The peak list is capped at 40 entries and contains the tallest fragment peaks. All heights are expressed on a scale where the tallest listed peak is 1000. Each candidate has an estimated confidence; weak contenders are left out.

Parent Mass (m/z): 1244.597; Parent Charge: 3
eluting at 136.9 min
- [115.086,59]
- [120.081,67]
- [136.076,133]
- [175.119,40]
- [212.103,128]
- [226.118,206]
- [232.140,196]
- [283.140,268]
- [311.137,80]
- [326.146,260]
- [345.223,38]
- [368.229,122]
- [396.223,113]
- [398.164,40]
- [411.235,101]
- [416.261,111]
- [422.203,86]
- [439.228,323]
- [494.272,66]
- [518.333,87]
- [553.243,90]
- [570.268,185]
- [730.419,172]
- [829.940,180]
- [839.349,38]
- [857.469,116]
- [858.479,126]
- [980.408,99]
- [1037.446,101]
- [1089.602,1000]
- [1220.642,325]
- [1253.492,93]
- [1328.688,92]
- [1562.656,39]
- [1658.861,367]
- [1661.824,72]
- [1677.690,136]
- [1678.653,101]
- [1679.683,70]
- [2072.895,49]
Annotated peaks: 175.119 = y1, 232.140 = y2, 345.223 = y3, 416.261 = y4, 730.419 = y7, 1089.602 = y10, 1220.642 = y11, 1658.861 = y15, 829.940 = y15²⁺, 311.137 = b2, 1562.656 = b15, 1677.690 = b16, 839.349 = b16²⁺, 980.408 = b19²⁺, 2072.895 = b20, 283.140 = a2, 212.103 = int NP, 226.118 = int PQ, 326.146 = int PNN, 396.223 = int PQGI, 398.164 = int DPQG, 439.228 = int IPNN, 570.268 = int PNNLM, 120.081 = immonium F, 136.076 = immonium Y
Suggested sequence: YFNPTGAHASGC[Carbamidomethyl]IGEDPQGIPNNLMPYVSQVAIGR as its M+1 isotope
Match confidence: 0.85
Could also be: none of these - 0.15
Calculated monoisotopic mass: 3729.7668 Da
Source protein: UDP-glucose 4-epimerase (GALE, Q14376)
Species: Homo sapiens

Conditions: Taxonomy: Homo sapiens. Proteins were digested with trypsin. Peptides were fragmented with HCD.